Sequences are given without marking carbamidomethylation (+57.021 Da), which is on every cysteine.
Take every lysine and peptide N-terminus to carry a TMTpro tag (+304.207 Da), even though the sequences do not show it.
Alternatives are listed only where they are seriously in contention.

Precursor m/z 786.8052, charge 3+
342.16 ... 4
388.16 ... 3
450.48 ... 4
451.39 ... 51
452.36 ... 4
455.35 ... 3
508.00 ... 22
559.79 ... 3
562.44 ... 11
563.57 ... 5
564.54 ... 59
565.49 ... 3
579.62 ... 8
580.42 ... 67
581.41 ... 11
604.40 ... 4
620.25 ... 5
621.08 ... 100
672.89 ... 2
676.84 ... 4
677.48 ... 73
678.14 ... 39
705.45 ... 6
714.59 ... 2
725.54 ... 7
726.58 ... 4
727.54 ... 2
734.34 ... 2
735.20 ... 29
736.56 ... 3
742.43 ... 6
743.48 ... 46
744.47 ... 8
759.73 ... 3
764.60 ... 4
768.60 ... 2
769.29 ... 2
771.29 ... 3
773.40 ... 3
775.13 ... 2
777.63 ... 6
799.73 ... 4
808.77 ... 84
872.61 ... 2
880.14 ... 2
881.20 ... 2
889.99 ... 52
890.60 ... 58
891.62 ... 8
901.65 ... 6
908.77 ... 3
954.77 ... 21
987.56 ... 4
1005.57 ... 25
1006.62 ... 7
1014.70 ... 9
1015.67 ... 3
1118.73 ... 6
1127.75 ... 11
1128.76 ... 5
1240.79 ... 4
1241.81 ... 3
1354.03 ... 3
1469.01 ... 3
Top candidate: WITPVLLLIDFYEK [0.99]
Modifications: only the fixed ones
Formula: C104[13C]14H182N18[15N]4O27
Mass error: +1.8 ppm
Intensity explained: 87%
Protein match: E3 ubiquitin-protein ligase HUWE1 (HUWE1, Q7Z6Z7)
Observed mass: 2357.394 Da
Stretches of unproven order: W1-I2, P4-V5
Peak identities: 451.39 is y1 | 580.42 is y2 | 743.48 is y3 | 890.60 is y4 | 1005.57 is y5 | 1118.73 is y6 | 672.89 is y8^2+ | 604.40 is b2 | 705.45 is b3 | 901.65 is b5 | 1014.70 is b6 | 508.00 is b6^2+ | 1127.75 is b7 | 564.54 is b7^2+ | 1240.79 is b8 | 621.08 is b8^2+ | 1354.03 is b9 | 1469.01 is b10 | 735.20 is b10^2+ | 808.77 is b11^2+ | 889.99 is b12^2+ | 954.77 is b13^2+ | 562.44 is y2-H2O | 725.54 is y3-H2O | 872.61 is y4-H2O | 987.56 is y5-H2O | 881.20 is b12-H2O^2+ | 677.48 is a3 or b9^2+ | 452.36 is y1 M+1 | 563.57 is y2-H2O M+1 | 581.41 is y2 M+1 | 726.58 is y3-H2O M+1 | 744.47 is y3 M+1 | 891.62 is y4 M+1 | 1006.62 is y5 M+1 | 1015.67 is b6 M+1 | 1128.76 is b7 M+1 | 1241.81 is b8 M+1

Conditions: The origin of the sample is Homo sapiens. Sample conditions: strain: HEK293A; material: cells; extract: streptavidin pulldown of biotinylated proteins; multiplexed conditions: Galphaq(Q209L)-TurboID, Galphaq(wild type)-TurboID, TurboID-CaaX control. Enzyme: trypsin. Data were collected with CID fragmentation on Orbitrap Fusion. Fragment tolerance: 0.5 m/z.